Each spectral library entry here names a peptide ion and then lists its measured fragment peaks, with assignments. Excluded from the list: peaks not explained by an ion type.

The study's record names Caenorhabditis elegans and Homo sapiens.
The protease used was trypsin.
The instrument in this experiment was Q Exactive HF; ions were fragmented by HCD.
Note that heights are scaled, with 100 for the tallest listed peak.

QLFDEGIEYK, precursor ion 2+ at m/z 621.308
86.097 81 immonium L/I
101.071 8 a1
102.055 5 immonium E
120.081 100 immonium F
129.103 22 y1-H2O
130.087 16 y1-NH3
136.076 18 immonium Y
143.118 3 int GI-CO
147.113 32 y1
171.113 6 int GI
214.155 39 a2
224.139 16 b2-H2O
225.123 5 b2-NH3
233.165 18 int LF-CO
235.107 6 int FD-CO
242.150 9 b2
243.133 4 int IE
245.075 7 int DE
261.159 4 int LF
263.102 15 int FD
282.143 3 int EGI-H2O
292.165 5 y2-H2O
300.157 9 int EGI
302.098 9 int DEG
310.176 37 y2
372.191 4 b3-NH3
421.208 16 y3-H2O
439.218 13 y3
449.166 5 int FDEG
486.236 7 b4-H2O
487.221 3 b4-NH3
552.303 3 y4
609.324 16 y5
612.302 8 p-H2O²⁺
672.297 10 b6-H2O
720.355 3 y6-H2O
738.368 12 y6
785.385 6 b7-H2O
853.393 17 y7
982.456 3 y8-H2O
1000.464 15 y8
P(correct): 99%